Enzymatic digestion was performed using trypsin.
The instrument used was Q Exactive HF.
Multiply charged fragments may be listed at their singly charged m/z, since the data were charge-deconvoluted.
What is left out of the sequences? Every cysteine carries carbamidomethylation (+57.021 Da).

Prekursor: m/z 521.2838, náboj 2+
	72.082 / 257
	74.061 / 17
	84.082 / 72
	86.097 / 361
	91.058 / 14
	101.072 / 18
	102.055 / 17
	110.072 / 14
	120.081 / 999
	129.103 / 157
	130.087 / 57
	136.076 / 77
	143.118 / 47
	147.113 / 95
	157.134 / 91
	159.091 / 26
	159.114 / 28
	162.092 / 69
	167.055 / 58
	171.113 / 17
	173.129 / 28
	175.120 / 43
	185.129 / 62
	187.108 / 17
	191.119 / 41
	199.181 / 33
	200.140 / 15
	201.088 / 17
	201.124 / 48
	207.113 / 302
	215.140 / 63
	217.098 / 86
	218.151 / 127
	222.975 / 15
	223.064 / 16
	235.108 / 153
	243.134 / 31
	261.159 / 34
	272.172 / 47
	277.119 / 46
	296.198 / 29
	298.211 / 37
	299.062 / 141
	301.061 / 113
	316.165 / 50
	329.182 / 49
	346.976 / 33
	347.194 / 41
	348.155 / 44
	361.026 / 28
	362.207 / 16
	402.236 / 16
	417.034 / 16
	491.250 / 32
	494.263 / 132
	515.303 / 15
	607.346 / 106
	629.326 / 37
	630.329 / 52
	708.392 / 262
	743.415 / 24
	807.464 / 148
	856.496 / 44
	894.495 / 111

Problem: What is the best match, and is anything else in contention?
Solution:
* FSVTLFEAK (high, 99%)

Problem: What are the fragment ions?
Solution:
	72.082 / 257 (imm. V)
	74.061 / 17 (imm. T)
	84.082 / 72 (imm. K-NH3)
	86.097 / 361 (imm. L/I)
	91.058 / 14 (?)
	101.072 / 18 (?)
	102.055 / 17 (imm. E)
	110.072 / 14 (?)
	120.081 / 999 (imm. F)
	129.103 / 157 (y(1)-H2O)
	130.087 / 57 (y(1)-NH3)
	136.076 / 77 (?)
	143.118 / 47 (?)
	147.113 / 95 (y(1))
	157.134 / 91 (?)
	159.091 / 26 (?)
	159.114 / 28 (int. SV-CO)
	162.092 / 69 (?)
	167.055 / 58 (?)
	171.113 / 17 (?)
	173.129 / 28 (?)
	175.120 / 43 (?)
	185.129 / 62 (?)
	187.108 / 17 (int. SV)
	191.119 / 41 (?)
	199.181 / 33 (?)
	200.140 / 15 (y(2)-H2O)
	201.088 / 17 (int. EA)
	201.124 / 48 (y(2)-NH3)
	207.113 / 302 (a(2))
	215.140 / 63 (int. TL)
	217.098 / 86 (b(2)-H2O)
	218.151 / 127 (y(2))
	222.975 / 15 (?)
	223.064 / 16 (?)
	235.108 / 153 (b(2))
	243.134 / 31 (?)
	261.159 / 34 (int. LF)
	272.172 / 47 (?)
	277.119 / 46 (int. FE)
	296.198 / 29 (?)
	298.211 / 37 (?)
	299.062 / 141 (?)
	301.061 / 113 (?)
	316.165 / 50 (b(3)-H2O)
	329.182 / 49 (y(3)-H2O)
	346.976 / 33 (?)
	347.194 / 41 (y(3))
	348.155 / 44 (int. FEA)
	361.026 / 28 (?)
	362.207 / 16 (int. TLF)
	402.236 / 16 (?)
	417.034 / 16 (?)
	491.250 / 32 (int. TLFE)
	494.263 / 132 (y(4))
	515.303 / 15 (?)
	607.346 / 106 (y(5))
	629.326 / 37 (?)
	630.329 / 52 (?)
	708.392 / 262 (y(6))
	743.415 / 24 (?)
	807.464 / 148 (y(7))
	856.496 / 44 (?)
	894.495 / 111 (y(8))

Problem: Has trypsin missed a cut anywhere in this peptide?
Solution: Missed cleavages: none.

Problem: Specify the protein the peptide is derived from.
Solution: adenosylmethionine decarboxylase (BJF96_g6838, A0A2J8F0Q5), residues 432 to 440.